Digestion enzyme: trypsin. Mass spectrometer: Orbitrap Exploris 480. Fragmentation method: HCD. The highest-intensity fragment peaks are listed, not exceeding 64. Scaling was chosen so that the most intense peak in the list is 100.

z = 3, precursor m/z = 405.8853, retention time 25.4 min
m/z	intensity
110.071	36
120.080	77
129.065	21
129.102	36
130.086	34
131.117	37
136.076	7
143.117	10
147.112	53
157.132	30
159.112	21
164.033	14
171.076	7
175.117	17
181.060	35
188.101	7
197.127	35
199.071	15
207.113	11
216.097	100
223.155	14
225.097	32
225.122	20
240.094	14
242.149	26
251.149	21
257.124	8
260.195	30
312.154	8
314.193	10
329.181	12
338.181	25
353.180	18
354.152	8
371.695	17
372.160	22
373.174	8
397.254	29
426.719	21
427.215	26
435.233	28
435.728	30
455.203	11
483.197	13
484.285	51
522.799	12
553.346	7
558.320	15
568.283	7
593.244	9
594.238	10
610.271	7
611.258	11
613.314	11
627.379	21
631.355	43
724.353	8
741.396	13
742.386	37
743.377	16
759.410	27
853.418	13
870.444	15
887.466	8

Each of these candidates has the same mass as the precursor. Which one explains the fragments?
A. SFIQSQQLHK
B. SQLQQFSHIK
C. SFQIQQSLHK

B
Totals of matched b and y ions: 2 for A, 9 for B and 3 for C.

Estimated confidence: very high, 99%
Explained peaks:
| m/z | ion |
|---|---|
| 216.097 | b2 |
| 120.080 | F immonium |
| 147.112 | y1 |
| 484.285 | y4 |
| 631.355 | y5 |
| 742.386 | y6-NH3 |
| 129.102 | y1-H2O |
| 110.071 | H immonium |
| 130.086 | y1-NH3 |
| 225.097 | int SH |
| 435.728 | y7-NH3^2 |
| 260.195 | y2 |
| 397.254 | y3 |
| 435.233 | y7-H2O^2 |
| 759.410 | y6 |
| 242.149 | int QL |
| 338.181 | int SHI |
| 251.149 | int HI |
| 371.695 | y6-NH3^2 |
| 199.071 | b2-NH3 |
| 870.444 | y7-NH3 |
| 223.155 | int HI-CO |
| 741.396 | y6-H2O |
| 329.181 | b3 |
| 887.466 | y7 |
| 257.124 | int QQ |
| 312.154 | b3-NH3 |
| 188.101 | a2 |